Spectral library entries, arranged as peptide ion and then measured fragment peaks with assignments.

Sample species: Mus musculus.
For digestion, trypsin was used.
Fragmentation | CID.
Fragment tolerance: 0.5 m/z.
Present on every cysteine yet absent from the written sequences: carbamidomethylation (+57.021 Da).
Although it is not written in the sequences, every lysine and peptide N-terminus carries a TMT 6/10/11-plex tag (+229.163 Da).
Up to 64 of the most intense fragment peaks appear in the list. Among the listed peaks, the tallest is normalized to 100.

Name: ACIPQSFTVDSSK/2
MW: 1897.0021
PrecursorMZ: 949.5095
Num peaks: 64
301.23 3 b1
370.28 3
376.31 5 y1
461.30 22 b2
463.44 3 y2
483.36 3
546.40 15 a3
550.37 33 y3
574.38 22 b3
645.44 4
665.42 7 y4
759.64 3
764.43 6 y5
790.52 6
799.56 4
813.36 3
834.69 6
865.52 7 y6
872.56 3
885.55 12
886.53 8 b6
887.45 3 b6 isotope
896.14 3
904.15 5
905.45 6
906.52 4
910.82 7
913.54 6
916.78 14
917.48 17
918.35 3
919.52 4
921.61 6
927.77 10
929.18 5
931.51 29
932.50 11
934.15 5
934.98 4
940.77 20 p-H2O++
1012.65 5 y7
1095.72 4
1099.65 7 y8
1134.66 4 b8
1136.01 3
1169.80 3
1233.72 4 b9
1236.06 4
1300.29 3
1306.65 5 y10-H2O
1307.63 3
1324.71 100 y10
1325.69 9 y10 isotope
1346.49 4
1347.72 4
1348.66 42 b10
1349.80 4 b10 isotope
1435.77 3 b11
1597.77 5 y12
1668.85 3
1740.88 5
1741.90 4
1742.91 5
1743.88 7
Estimated probability: 0.99

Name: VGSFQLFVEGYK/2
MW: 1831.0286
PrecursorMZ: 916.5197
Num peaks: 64
329.25 2 b1
376.25 4 y1
473.34 2 b3
526.30 2
592.50 2 a4
596.40 14 y3
620.38 3 b4
642.37 2
684.41 3
707.45 2 y4-H2O
725.41 9 y4
726.35 2 y4 isotope
729.49 2
748.46 8 b5
757.50 2
785.34 2
791.40 2
799.50 2
800.47 3
803.50 3
815.51 2
824.48 7 y5
833.58 2
839.18 2
841.25 2
842.16 2
845.88 2
853.61 2
854.65 2
861.51 9 b6
862.48 2 b6 isotope
872.59 3
873.50 2
880.14 7
880.92 3
883.63 3
884.54 100
885.45 3
886.23 2
887.30 2
888.48 4
894.91 3
898.51 23
899.55 7
901.30 2
907.66 11 p-H2O++
971.54 9 y6
980.62 2
1008.59 9 b7
1033.53 2
1084.65 5 y7
1107.68 8 b8
1108.82 2 b8 isotope
1212.67 5 y8
1236.70 14 b9
1293.68 3 b10
1359.79 3 y9
1456.83 3 b11
1503.79 9 y11
1602.90 3
1674.92 5
1675.93 4
1676.91 6
1677.90 6
Estimated probability: 0.99

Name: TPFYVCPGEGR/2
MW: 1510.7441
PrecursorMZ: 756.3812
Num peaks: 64
230.16 10
287.16 6
303.25 5 a1
331.22 12 b1
340.65 4
473.22 4
474.26 4
515.35 4 y5
575.24 5 b3
579.19 4
597.39 10
615.46 4
629.28 6
636.33 7
637.35 5
639.24 4
641.28 7
643.24 5
648.36 5
657.55 5
658.38 4
665.40 4
666.56 7
668.20 4
673.59 6
674.44 5
675.39 8 y6
678.19 6
684.34 5
694.44 7
697.43 4
702.16 5
702.90 14
705.16 6
710.51 11 a4
712.45 12
713.44 8
717.78 6
720.38 13 b4-H2O
721.41 6
723.45 16
724.40 35
725.62 11
726.67 4
728.36 6
729.31 5
734.45 37
735.14 20
738.37 100 b4
739.22 14 b4 isotope
739.89 14
741.92 6
743.56 7
747.55 46 p-H2O++
837.45 9 b5
906.65 4
997.60 18 b6
1181.58 69 y10
1182.32 4
1280.63 10 b9
1282.60 7
1355.58 5
1356.76 6
1357.75 5
Estimated probability: 0.95

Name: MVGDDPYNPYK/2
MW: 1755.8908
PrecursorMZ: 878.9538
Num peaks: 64
361.22 4 b1
376.33 8 y1
460.38 3 b2
517.33 2 b3
549.46 2
618.41 2 y3-H2O
632.39 37 b4
633.33 2 b4 isotope
636.46 29 y3
637.14 3
650.47 2
664.59 2
735.28 3
746.35 3
747.40 92 b5
748.58 4 b5 isotope
750.40 6 y4
756.93 2
777.49 4
778.48 3
790.57 2
801.81 3
804.17 4
810.65 3
814.88 4
825.35 3
838.20 4
843.04 4
846.12 11
847.01 94
848.55 5
856.71 5
857.59 10
858.55 4
859.56 2
861.02 3
864.08 2
870.18 23 p-H2O++
871.52 2
913.46 2
914.41 2
916.69 2
979.51 2
980.52 4
1007.50 4 b7
1009.75 4
1010.58 100 y6
1011.50 8 y6 isotope
1022.64 3
1089.01 2
1107.57 4 y7-H2O
1121.49 20 b8
1122.51 3 b8 isotope
1125.63 33 y7
1126.83 2
1240.71 4 y8
1297.64 11 y9
1381.66 7 b10
1396.70 7 y10
1527.73 3
1599.72 4
1600.74 4
1601.64 2
1602.89 8
Estimated probability: 0.99

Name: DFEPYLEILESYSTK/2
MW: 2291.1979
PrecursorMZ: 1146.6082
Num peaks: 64
621.46 18 b3
814.49 16 y5
881.48 10 b5
903.74 11
904.68 12
940.66 16
942.54 9
958.45 16
959.65 17
994.64 18 b6
1018.98 12
1037.71 13
1045.35 15
1046.71 12
1053.54 9
1054.61 11
1056.61 23 y7
1065.01 14
1068.40 10
1073.22 10
1075.59 19
1080.55 16
1084.83 19
1089.81 17
1093.08 18
1096.67 17
1101.68 15
1102.51 26
1103.58 17
1105.91 10
1110.52 29
1113.30 10
1114.59 33
1115.53 13
1116.36 13
1117.30 9
1118.52 14
1119.51 21
1122.58 20
1123.55 24 b7
1125.15 82
1125.79 13
1126.55 29
1128.63 100
1129.79 20
1130.49 11
1131.11 9
1133.93 15
1138.21 10
1177.93 10
1181.05 13
1211.00 11
1230.01 11
1234.15 14
1236.75 19 b8
1248.53 14
1256.52 12
1258.45 14
1298.66 19 y9
1349.79 12 b9
1397.21 10
1478.71 19 b10
1554.44 10
1671.93 41 y12
Estimated probability: 0.99

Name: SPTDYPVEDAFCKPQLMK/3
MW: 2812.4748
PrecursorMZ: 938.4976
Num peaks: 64
376.31 8 y1
430.34 8
630.42 45 b4
642.41 19 y12+++
643.42 12
755.42 10 y8++
779.47 8
791.04 53 y9++
793.39 11 b5
801.41 9
819.58 14
825.44 10
845.58 33 y5
847.43 11
848.54 12 y10++
874.46 13
876.45 10
880.32 7
884.39 8
885.41 12
886.84 8
889.44 47
890.48 9
894.52 18
895.53 12
898.30 12
902.42 29
903.46 7
904.51 7
905.56 24
906.55 67
907.59 16
908.69 8
910.50 10
911.20 7
913.88 13
916.49 11
917.21 46
918.45 8
920.54 100
921.55 21
923.26 10
924.28 14
927.63 7
929.66 36
971.12 11
985.03 18 b13++
1011.17 21 y13++
1075.74 7
1083.80 8 y14-H2O++
1092.63 83 y14++
1154.12 7 b16++
1163.62 7
1222.13 7
1233.64 41 b9
1234.67 30 b9 isotope
1249.27 36 y17++
1321.02 8
1328.80 20
1329.95 22
1366.73 7
1446.72 22
1533.74 12
1721.86 9
Estimated probability: 0.99